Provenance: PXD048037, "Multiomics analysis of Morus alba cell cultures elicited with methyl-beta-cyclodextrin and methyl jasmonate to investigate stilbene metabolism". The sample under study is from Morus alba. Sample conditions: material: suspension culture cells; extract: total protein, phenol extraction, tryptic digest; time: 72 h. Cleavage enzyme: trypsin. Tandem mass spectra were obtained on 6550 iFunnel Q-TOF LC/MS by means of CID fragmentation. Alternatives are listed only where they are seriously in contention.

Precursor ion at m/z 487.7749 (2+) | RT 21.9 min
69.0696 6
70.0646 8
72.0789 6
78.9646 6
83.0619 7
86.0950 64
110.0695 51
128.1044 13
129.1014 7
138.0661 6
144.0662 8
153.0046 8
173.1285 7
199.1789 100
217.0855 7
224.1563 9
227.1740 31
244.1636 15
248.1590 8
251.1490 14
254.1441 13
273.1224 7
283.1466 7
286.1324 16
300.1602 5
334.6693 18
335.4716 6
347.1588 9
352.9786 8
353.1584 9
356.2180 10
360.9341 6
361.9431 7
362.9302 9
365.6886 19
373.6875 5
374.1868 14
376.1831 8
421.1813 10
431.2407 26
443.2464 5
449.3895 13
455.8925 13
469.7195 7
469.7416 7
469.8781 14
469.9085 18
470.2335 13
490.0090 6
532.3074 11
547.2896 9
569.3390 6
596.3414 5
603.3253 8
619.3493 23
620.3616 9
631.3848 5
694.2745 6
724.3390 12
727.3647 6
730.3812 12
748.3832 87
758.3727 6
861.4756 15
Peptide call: LLESGQVTK [fairly confident]
Mods: none
Chemical formula: C42H75N11O15
Calculated mass: 973.5444 Da
Matched intensity: 47%
Order not shown by the fragments: G5-V7, T8-K9
Marked peaks:
| m/z | ion |
|---|---|
| 248.1590 | y2+ |
| 532.3074 | y5+ |
| 619.3493 | y6+ |
| 748.3832 | y7+ |
| 861.4756 | y8+ |
| 431.2407 | y8++ |
| 227.1740 | b2+ |
| 356.2180 | b3+ |
| 443.2464 | b4+ |
| 129.1014 | y1-H2O+ |
| 730.3812 | y7-H2O+ |
| 365.6886 | y7-H2O++ |
| 199.1789 | a2+ |
| 72.0789 | immonium V |
| 86.0950 | immonium L/I |